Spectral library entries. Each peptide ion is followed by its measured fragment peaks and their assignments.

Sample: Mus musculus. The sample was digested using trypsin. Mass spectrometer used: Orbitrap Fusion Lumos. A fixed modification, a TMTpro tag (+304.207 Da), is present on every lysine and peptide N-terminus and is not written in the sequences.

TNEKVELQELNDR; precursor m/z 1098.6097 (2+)
112.087 3 imm. R-NH3
116.070 6
157.109 3 y1-H2O
158.092 7 y1-NH3
173.150 3
175.119 100 y1
175.128 3
230.170 47
248.193 4
273.119 7 y2-NH3
290.146 9 y2
305.214 26 cleaved tag
378.268 5 a1
387.162 10 y3-NH3
388.288 9
404.187 12 y3
406.262 29 b1
451.318 5
517.272 54 y4
520.304 9 b2
621.351 7 a3
646.315 16 y5
649.347 16 b3
666.373 3
712.427 7
774.373 11 y6
826.976 3
839.458 6
887.455 49 y7
897.517 6
905.515 3
926.529 5
975.517 3
998.489 5 y8-H2O
1003.547 4
1011.545 4 b12(2+)
1016.500 17 y8
1023.592 3
1053.654 6
1081.097 5
1081.636 19
1090.103 33 parent-NH3(2+)
1115.564 16 y9
1137.621 4
1154.636 7
1180.717 12 b5
1262.718 4
1263.690 4
1282.764 3
1309.758 20 b6
1373.759 3
1387.730 3
1388.758 4
1389.732 3
1391.755 7
1422.847 6 b7
1502.786 3
1519.799 5
1523.819 6
1547.860 7 y10
1548.868 36
1550.913 3 b8
1551.906 7
1617.848 5
1636.906 4
1652.938 3
1676.901 4 y11
1677.908 10
1679.949 4 b9
1680.948 11
1718.879 3
1751.973 3
1757.895 3
1774.930 8
1790.946 5 y12
1791.949 29
1794.905 4
1848.933 4
1850.958 7
1861.963 6
1862.961 14
1875.961 4
1883.973 4
1893.001 26
1908.051 4
1930.976 3
1948.010 4
1950.018 8
1964.025 4
1965.029 9
1968.040 31
1977.029 6
1993.044 5
1995.054 5
2023.091 10
2040.133 5
2120.144 4
2137.169 12
2153.188 11
2180.189 68
Assignment confidence: 99%

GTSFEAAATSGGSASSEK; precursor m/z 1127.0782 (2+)
110.374 3
112.796 3
158.080 3
163.162 4
173.149 4
175.119 15
178.166 4
208.735 4
230.170 66
233.180 20
277.315 4
300.095 4
300.165 4
305.214 44 cleaved tag
323.478 4
348.256 10
362.235 27 b1
376.251 21
388.287 14
432.219 9
435.289 8 a2
451.319 78 y1
451.354 6
463.283 30 b2
477.299 13
522.318 7 a3
531.289 14
550.315 31 b3
563.756 4
580.361 31 y2
606.341 16
660.331 34
667.394 37 y3
669.387 19 a4
679.370 5 b4-H2O
689.379 12
697.384 37 b4
734.438 6
753.374 8
754.425 46 y4
775.358 46
788.443 11
798.431 15 a5
825.459 18 y5
826.426 100 b5
834.440 5
869.465 8 a6
879.445 6 b6-H2O
890.385 8
897.461 87 b6
912.494 17 y6
917.486 15
940.508 9 a7
968.501 98 b7
981.480 8
1016.560 8
1021.524 6 b8-H2O
1026.538 35 y8
1039.537 64 b8
1073.586 7
1080.549 5
1096.575 10
1113.571 43 y9
1116.480 13
1122.576 6 b9-H2O
1140.586 21 b9
1173.505 24
1196.608 7 y10-H2O
1200.564 5
1209.604 7 b10-H2O
1214.618 45 y10
1227.626 7 b10
1266.627 7 b11-H2O
1272.571 23
1284.643 6 b11
1285.652 45 y11
1326.593 6
1341.657 7 b12
1355.672 6
1356.690 30 y12
1401.615 15
1427.725 22 y13
1429.693 6
1499.736 11 b14
1500.686 9
1556.772 8 y14
1583.724 11
1590.421 5
1713.780 6
1802.834 8 b17
1814.827 5
2189.055 45
2235.142 12
Assignment confidence: 99%